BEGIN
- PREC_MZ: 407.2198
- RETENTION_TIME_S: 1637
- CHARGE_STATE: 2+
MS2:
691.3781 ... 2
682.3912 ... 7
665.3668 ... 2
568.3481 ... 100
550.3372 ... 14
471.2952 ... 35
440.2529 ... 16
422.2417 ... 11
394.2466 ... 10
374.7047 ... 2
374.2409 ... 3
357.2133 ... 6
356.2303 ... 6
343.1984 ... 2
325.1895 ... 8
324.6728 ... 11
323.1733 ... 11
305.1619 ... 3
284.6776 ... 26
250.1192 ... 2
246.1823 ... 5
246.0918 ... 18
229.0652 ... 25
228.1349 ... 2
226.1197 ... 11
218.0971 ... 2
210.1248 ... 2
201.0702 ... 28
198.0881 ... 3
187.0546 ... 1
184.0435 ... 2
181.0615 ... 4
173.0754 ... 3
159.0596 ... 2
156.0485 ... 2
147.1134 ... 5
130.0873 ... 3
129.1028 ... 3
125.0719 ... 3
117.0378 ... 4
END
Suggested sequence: MNPPQVK
Confidence: 0.99
Other candidates: -
Modifications: none; Precursor error: +4.4 ppm; Intensity explained: 71%; Bonds covered: 6 of 6; Order taken from the database: none
Assigned peaks: {"y(1)-H2O": 129.1028, "y(1)-NH3": 130.0873, "y(1)": 147.1134, "a(2)": 218.0971, "internal PQ": 226.1197, "internal QV": 228.1349, "b(2)-NH3": 229.0652, "b(2)": 246.0918, "y(2)": 246.1823, "y(5)^2": 284.6776, "internal PPQ": 323.1733, "internal PQV": 325.1895, "y(3)-H2O": 356.2303, "y(3)-NH3": 357.2133, "y(3)": 374.2409, "internal PPQV": 422.2417, "y(4)": 471.2952, "y(5)": 568.3481, "y(6)-NH3": 665.3668, "y(6)": 682.3912}

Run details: The analysed material came from Homo sapiens. Fragmentation type: HCD.